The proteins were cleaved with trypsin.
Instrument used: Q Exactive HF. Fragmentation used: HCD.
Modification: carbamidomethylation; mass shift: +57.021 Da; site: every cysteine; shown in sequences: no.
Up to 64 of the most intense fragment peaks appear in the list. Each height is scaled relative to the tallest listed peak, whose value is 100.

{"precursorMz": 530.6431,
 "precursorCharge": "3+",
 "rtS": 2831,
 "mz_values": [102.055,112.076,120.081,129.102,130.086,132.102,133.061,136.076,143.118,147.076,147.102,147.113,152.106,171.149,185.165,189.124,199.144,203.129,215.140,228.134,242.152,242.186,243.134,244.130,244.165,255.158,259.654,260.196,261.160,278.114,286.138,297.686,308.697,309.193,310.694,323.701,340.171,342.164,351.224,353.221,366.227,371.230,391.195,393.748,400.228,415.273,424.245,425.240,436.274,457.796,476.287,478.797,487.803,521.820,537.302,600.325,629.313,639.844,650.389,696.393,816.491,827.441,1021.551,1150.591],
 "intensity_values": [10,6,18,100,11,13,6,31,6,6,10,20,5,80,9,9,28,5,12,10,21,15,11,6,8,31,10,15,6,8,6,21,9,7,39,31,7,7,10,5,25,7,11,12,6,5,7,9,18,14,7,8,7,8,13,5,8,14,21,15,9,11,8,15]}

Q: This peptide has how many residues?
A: The peptide is 13 residues long.

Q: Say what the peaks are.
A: 102.055 = immonium E; 129.102 = y1-H2O; 130.086 = y1-NH3; 136.076 = immonium Y; 147.113 = y1; 171.149 = a2; 199.144 = b2; 242.186 = y2-H2O; 260.196 = y2; 371.230 = internal LKE; 391.195 = internal LNY; 537.302 = y4; 639.844 = y10++; 650.389 = y5; 696.393 = y11++; 827.441 = b7; 1021.551 = y8; 1150.591 = y9

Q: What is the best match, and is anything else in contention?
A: VVLKEEEILNYLK
Chance of being right: 99%